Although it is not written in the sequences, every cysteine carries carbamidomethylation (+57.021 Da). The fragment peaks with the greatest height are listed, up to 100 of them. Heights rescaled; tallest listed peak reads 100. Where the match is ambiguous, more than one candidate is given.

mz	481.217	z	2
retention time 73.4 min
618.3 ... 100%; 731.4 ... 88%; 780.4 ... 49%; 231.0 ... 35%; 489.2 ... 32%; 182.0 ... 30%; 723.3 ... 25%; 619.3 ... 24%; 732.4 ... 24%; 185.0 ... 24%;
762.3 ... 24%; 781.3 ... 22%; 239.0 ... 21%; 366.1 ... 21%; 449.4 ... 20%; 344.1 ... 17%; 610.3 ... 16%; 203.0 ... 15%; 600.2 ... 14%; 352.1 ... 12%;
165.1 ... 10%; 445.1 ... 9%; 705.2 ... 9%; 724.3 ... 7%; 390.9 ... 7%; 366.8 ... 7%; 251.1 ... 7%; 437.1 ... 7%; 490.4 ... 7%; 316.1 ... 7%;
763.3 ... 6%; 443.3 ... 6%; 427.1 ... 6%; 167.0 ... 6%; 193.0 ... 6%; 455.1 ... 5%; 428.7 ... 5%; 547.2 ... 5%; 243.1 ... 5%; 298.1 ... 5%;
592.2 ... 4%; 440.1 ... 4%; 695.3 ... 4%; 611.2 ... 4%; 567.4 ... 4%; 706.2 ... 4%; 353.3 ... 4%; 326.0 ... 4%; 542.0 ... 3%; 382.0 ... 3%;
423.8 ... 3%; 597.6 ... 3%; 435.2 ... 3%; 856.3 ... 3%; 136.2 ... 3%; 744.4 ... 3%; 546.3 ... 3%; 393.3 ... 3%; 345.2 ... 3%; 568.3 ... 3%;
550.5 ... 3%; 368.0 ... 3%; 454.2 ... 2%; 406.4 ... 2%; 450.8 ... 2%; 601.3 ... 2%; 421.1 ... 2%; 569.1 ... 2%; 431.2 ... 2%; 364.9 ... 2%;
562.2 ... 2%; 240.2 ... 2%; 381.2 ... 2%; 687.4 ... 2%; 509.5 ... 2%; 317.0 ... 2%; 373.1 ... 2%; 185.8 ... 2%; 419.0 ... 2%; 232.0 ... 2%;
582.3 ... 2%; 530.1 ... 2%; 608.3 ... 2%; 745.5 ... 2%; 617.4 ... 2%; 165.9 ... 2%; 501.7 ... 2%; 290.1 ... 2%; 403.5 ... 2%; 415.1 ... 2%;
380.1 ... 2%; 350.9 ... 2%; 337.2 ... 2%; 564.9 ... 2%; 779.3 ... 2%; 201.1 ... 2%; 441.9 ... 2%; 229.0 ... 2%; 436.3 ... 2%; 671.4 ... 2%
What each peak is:
| m/z | ion |
|---|---|
| 618.3 | y5 |
| 731.4 | y6 |
| 780.4 | b7 |
| 231.0 | b2 |
| 489.2 | y4 |
| 182.0 | y1 |
| 723.3 | b6 |
| 619.3 | y5 iso1 |
| 732.4 | y6 iso1 |
| 762.3 | b7-H2O |
| 781.3 | b7 iso1 |
| 239.0 | y2 |
| 366.1 | y6²⁺ |
| 344.1 | b3 |
| 610.3 | b5 |
| 203.0 | a2 |
| 600.2 | y5-H2O |
| 352.1 | y3 |
| 165.1 | y1-NH3 |
| 705.2 | b6-H2O |
| 724.3 | b6 iso1 |
| 490.4 | y4 iso1 |
| 316.1 | a3 |
| 763.3 | b7-H2O iso1 |
| 455.1 | b4-H2O |
| 592.2 | b5-H2O |
| 695.3 | a6 |
| 611.2 | b5 iso1 |
| 706.2 | b6-H2O iso1 |
| 353.3 | y3 iso1 |
| 136.2 | Imm-Y |
| 601.3 | y5-H2O iso1 |
Matches:
- DDLEHLGY, probability 99%
Modifications: none | Elemental formula: C42H60N10O16 | Explained intensity: 73% | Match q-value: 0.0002 | Taxon: Schizosaccharomyces pombe | Precursor neutral mass: 960.419 Da

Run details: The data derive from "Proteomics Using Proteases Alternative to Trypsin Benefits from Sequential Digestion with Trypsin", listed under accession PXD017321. Species of origin: Schizosaccharomyces pombe OY26. The spectra come from LTQ Orbitrap Elite, and fragmentation was by CID. Fragment m/z values are accurate only to about 0.5.